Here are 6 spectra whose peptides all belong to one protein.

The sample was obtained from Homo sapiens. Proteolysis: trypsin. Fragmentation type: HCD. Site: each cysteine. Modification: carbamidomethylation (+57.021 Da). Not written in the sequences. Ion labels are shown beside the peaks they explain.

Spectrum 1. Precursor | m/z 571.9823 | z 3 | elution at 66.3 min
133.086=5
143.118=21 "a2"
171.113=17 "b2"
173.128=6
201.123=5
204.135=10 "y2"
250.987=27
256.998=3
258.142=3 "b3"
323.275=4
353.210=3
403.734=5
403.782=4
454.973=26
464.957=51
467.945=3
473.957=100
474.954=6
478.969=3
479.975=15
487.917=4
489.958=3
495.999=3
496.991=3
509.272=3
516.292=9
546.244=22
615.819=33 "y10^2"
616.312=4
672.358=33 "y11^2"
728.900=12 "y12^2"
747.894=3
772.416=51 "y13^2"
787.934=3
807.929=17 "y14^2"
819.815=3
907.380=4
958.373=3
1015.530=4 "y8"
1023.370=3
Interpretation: VASLLSQDIHFWIGK
Confidence in the match: 99%
Runners-up: -

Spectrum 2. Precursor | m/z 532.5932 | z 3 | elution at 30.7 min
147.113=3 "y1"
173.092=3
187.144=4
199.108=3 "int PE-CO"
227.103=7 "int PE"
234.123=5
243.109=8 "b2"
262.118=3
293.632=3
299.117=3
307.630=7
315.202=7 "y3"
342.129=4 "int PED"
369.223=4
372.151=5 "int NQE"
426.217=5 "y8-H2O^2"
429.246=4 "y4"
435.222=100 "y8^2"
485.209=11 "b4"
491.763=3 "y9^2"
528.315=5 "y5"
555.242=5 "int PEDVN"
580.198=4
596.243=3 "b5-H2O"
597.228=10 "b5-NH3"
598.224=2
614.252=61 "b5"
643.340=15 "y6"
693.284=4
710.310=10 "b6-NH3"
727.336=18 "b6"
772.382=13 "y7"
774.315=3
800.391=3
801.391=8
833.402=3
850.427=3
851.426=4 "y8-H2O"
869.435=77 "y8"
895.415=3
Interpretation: NQNQELPEDVNPAK
Confidence in the match: 99%
Runners-up: -

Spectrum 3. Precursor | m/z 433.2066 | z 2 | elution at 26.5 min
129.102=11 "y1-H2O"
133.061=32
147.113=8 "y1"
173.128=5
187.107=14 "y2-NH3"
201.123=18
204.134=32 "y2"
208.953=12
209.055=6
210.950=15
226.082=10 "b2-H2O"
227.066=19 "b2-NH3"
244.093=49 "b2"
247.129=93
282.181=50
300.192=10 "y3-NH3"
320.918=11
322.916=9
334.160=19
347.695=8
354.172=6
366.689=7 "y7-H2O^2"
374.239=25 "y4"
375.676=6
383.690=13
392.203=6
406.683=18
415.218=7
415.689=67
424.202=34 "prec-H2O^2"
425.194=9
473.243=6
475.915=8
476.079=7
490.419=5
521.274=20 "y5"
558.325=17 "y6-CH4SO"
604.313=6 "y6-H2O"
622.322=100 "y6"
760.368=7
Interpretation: DQTM(+15.99)GLGK
Confidence in the match: 99%
Runners-up: -

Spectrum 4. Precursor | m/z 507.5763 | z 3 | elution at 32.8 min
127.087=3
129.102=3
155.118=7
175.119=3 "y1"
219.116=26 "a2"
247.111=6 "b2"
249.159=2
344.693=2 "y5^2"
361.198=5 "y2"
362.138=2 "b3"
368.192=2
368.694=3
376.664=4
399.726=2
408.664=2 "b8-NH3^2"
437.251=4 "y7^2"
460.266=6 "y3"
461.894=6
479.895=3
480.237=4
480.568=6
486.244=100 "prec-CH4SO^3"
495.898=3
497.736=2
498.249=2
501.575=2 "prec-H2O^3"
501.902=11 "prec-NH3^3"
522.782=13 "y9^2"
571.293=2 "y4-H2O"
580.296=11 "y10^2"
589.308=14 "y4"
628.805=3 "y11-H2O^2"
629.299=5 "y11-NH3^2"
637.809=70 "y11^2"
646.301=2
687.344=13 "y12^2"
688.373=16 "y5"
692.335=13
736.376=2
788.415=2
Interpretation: M(+15.99)VDDGNGKVEVWR
Confidence in the match: 99%
Runners-up: -

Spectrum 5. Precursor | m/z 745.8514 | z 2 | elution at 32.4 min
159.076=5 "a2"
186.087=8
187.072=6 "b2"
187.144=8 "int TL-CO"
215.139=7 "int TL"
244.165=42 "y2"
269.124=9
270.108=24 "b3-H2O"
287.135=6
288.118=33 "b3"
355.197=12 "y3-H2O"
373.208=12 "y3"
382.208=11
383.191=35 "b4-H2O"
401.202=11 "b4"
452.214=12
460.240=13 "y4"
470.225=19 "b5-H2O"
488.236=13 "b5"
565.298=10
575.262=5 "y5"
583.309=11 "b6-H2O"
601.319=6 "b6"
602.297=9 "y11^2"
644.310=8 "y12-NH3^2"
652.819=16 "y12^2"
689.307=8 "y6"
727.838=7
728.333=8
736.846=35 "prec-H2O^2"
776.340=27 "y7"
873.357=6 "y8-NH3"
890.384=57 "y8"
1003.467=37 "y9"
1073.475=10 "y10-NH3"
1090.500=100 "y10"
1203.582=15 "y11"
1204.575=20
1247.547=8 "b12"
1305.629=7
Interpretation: N(+0.98)ATLSLNSNDSEPK
Confidence in the match: 99%
Runners-up: -

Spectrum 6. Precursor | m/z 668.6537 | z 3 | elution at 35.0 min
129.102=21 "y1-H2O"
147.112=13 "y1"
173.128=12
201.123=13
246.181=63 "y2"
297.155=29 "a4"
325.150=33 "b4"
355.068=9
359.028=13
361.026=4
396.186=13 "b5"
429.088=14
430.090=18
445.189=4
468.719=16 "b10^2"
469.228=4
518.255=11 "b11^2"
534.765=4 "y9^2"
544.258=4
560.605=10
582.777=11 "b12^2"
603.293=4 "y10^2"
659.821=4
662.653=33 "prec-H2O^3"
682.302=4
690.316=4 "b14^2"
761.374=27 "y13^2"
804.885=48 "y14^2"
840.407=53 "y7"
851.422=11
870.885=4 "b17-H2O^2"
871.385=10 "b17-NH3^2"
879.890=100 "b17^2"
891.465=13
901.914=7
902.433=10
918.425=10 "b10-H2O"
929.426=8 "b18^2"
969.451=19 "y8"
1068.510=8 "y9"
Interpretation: (-17.03)-QGGVASGMKHVETNTYDVK
Confidence in the match: 99%
Runners-up: -

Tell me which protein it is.
Advillin (AVIL, O75366).

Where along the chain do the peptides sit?
VASLLSQDIHFWIGK (51-65), QGGVASGMKHVETNTYDVK (116-134), DQTMGLGK (350-357), MVDDGNGKVEVWR (389-401), NATLSLNSNDSEPK (744-757), NQNQELPEDVNPAK (767-780).

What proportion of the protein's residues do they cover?
83 of 819 amino acid residues (10%).